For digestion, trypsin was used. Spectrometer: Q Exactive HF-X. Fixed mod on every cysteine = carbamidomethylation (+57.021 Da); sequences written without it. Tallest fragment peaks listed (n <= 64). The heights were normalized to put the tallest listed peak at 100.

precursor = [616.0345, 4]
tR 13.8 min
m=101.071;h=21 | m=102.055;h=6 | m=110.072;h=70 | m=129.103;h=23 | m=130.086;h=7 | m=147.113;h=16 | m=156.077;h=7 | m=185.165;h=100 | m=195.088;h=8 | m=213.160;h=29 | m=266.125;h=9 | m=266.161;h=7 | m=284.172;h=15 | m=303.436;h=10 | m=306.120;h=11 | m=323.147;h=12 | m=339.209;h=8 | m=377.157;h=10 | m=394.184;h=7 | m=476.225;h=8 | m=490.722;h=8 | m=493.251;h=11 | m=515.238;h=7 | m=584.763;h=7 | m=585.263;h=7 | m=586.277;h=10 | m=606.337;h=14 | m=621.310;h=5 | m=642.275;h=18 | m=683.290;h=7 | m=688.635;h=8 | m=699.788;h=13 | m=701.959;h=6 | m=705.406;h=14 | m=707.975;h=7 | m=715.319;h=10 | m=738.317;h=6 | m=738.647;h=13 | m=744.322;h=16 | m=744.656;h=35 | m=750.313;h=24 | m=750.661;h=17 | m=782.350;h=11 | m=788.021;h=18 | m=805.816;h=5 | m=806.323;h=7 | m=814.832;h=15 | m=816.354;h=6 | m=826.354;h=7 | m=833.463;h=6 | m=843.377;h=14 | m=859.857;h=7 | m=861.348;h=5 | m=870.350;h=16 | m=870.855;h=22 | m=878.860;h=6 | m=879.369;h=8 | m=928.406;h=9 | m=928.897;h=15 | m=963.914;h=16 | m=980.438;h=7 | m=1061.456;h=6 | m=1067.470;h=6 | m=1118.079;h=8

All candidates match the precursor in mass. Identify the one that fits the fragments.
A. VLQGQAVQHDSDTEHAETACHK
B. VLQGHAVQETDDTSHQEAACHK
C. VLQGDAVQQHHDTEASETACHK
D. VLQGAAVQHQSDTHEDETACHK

B, i.e. VLQGHAVQETDDTSHQEAACHK. Count the b and y ions that match: 8 for A, 23 for B, 7 for C and 7 for D.

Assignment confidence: high, 99%
Labelled peaks: 147.113 y1, 284.172 y2, 515.238 y4, 586.277 y5, 715.319 y6, 843.377 y7, 980.438 y8, 490.722 y8²⁺, 1067.470 y9, 584.763 y10²⁺, 642.275 y11²⁺, 699.788 y12²⁺, 750.313 y13²⁺, 814.832 y14²⁺, 878.860 y15²⁺, 928.406 y16²⁺, 963.914 y17²⁺, 688.635 y18³⁺, 788.021 y21³⁺, 213.160 b2, 606.337 b6, 705.406 b7, 833.463 b8, 129.103 y1-H2O, 130.086 y1-NH3, 266.161 y2-H2O, 826.354 y7-NH3, 806.323 y14-NH3²⁺, 870.350 y15-NH3²⁺, 185.165 a2, 195.088 internal GH, 266.125 internal HQ, 323.147 internal QGH, 394.184 internal QGHA, 101.071 Q immonium, 102.055 E immonium, 110.072 H immonium, 585.263 y10²⁺ isotope, 870.855 y15-NH3²⁺ isotope, 879.369 y15²⁺ isotope